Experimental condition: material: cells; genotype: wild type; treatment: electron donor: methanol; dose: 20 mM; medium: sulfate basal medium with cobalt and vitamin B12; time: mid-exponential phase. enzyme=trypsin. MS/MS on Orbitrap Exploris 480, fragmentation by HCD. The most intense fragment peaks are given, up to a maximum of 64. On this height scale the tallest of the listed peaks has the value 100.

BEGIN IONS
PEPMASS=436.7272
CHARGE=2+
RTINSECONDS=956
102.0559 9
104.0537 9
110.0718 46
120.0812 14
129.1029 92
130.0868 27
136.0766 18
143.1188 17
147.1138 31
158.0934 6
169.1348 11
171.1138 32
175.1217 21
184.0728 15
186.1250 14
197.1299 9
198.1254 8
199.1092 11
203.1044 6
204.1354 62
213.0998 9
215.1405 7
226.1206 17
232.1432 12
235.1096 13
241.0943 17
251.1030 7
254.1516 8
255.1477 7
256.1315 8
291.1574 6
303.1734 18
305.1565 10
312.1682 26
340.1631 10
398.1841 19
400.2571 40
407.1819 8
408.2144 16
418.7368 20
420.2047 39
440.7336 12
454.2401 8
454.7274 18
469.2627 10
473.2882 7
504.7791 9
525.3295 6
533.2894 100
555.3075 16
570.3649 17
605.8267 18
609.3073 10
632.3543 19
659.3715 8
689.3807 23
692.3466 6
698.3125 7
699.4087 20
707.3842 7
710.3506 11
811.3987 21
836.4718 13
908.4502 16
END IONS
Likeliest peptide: GGS[Dehydrated]GVINMR
Probability correct: 85%
Modifications: dehydration on S3; Calculated mass: 871.4334 Da; Error: +7.4 ppm; Matched intensity: 28%; Cleavages seen: 6 of 8; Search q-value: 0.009; Residues whose order the peaks leave open: G2-S3, N7-M8
Peak identities: 104.0537 imm(M); 158.0934 y1-NH3; 175.1217 y1; 184.0728 b3; 213.0998 a4; 226.1206 internal S[Dehydrated]GV; 241.0943 b4; 312.1682 a5; 340.1631 b5; 408.2144 y8++; 420.2047 y3; 533.2894 y4; 632.3543 y5; 689.3807 y6